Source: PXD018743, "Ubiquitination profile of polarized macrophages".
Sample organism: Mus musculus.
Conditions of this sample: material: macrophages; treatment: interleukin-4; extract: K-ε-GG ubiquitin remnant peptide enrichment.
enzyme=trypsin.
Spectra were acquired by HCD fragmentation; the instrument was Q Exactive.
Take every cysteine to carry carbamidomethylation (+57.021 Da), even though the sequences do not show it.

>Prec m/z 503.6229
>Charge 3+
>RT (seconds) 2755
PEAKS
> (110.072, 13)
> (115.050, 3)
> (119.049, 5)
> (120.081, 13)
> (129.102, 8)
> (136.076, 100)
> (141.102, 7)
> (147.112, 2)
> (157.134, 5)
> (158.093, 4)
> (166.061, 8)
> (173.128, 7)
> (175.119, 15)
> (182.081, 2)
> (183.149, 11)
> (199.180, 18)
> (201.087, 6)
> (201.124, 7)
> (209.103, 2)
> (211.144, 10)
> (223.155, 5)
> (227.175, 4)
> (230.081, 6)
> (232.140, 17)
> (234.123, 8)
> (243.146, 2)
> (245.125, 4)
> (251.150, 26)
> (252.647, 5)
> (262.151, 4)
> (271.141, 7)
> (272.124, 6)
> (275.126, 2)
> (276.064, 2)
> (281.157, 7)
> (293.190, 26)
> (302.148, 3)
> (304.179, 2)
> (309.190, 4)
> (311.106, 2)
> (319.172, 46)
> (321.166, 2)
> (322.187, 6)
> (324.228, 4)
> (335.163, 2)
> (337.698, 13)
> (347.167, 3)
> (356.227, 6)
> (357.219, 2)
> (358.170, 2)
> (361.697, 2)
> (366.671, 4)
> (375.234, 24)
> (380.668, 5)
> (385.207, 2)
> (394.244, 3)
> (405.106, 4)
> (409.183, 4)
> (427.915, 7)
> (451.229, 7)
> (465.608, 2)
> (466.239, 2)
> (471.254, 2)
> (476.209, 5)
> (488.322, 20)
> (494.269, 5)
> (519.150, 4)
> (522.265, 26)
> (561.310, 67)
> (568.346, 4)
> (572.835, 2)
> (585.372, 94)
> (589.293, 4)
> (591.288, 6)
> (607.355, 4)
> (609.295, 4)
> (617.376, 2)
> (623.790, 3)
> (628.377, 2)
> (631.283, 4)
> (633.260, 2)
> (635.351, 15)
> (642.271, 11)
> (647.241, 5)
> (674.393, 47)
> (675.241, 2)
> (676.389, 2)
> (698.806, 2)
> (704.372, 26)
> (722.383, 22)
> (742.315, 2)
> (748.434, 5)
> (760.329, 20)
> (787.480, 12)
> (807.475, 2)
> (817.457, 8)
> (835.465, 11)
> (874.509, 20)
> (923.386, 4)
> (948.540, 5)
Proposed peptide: LHAEAISLLK[GG]SGR
Match confidence: 99%
Other contenders: none found
Mods: a diglycine remnant of ubiquitin on K10
Elemental formula: C65H113N21O20
Calculated mass: 1507.8471 Da
Matched intensity: 49%
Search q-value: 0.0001
Protein match: Vacuolar protein sorting-associated protein 11 homolog (Vps11, Q91W86)
Location: 646-658
Taxon: Mus musculus
Precursor neutral mass: 1507.847 Da
Order not fixed by the main ion series: L1-H2
Annotated peaks:
imm(H)	110.072
y1-NH3	158.093
int. IS-CO	173.128
y1	175.119
int. LL-CO	199.180
int. AE	201.087
int. IS	201.124
int. HA	209.103
a2	223.155
int. LL	227.175
y2	232.140
b2	251.150
int. AEA	272.124
y4²⁺	281.157
y3-NH3	302.148
b3-H2O	304.179
y3	319.172
b3	322.187
y5²⁺	337.698
int. LK[GG]	356.227
b7²⁺	361.697
int. AEAI	385.207
y6²⁺	394.244
int. HAEA	409.183
b4	451.229
a5	494.269
b5	522.265
y4	561.310
a6	607.355
b6	635.351
y5	674.393
b7-H2O	704.372
b7	722.383
y6	787.480
a8	807.475
b8-H2O	817.457
b8	835.465
y7	874.509